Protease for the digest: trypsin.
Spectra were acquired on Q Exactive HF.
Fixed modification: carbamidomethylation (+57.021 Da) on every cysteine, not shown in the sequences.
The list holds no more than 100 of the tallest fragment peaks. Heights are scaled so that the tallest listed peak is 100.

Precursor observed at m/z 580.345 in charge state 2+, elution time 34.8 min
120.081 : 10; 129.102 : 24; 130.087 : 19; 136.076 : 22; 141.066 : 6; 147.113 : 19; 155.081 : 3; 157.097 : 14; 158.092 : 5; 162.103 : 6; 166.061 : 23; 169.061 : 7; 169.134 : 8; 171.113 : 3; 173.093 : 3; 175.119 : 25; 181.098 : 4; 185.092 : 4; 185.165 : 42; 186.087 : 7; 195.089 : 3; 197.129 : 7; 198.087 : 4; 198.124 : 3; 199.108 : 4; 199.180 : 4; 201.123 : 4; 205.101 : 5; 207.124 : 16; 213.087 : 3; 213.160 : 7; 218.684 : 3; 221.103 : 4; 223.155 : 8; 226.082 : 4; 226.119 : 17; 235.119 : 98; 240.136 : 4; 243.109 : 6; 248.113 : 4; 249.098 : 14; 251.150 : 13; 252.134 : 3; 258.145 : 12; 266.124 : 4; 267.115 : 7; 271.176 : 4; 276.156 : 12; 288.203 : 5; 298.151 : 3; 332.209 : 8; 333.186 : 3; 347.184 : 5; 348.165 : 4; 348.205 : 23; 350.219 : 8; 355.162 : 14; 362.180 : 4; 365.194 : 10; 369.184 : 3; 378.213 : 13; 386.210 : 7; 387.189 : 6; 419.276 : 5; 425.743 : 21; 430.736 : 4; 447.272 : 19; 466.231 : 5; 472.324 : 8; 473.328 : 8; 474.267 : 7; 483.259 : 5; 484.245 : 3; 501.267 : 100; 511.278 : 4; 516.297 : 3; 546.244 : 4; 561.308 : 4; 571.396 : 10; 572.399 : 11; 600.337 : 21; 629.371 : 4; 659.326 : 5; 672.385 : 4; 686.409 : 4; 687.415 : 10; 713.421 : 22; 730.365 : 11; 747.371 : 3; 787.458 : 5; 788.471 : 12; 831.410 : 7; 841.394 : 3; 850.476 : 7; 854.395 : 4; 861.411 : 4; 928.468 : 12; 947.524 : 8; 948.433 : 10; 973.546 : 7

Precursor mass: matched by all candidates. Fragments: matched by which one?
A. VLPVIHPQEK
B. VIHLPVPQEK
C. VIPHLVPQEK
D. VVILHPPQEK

C

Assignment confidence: very high
Peak labels: {"147.113": "y1", "276.156": "y2", "501.267": "y4", "600.337": "y5", "713.421": "y6", "850.476": "y7", "425.743": "y7++", "947.524": "y8", "474.267": "y8++", "213.160": "b2", "447.272": "b4", "129.102": "y1-H2O", "130.087": "y1-NH3", "258.145": "y2-H2O", "386.210": "y3-H2O", "387.189": "y3-NH3", "483.259": "y4-H2O", "484.245": "y4-NH3", "348.205": "y6-H2O++", "185.165": "a2", "419.276": "a4", "350.219": "internal HLV", "355.162": "internal PQE", "672.385": "internal PHLVPQ"}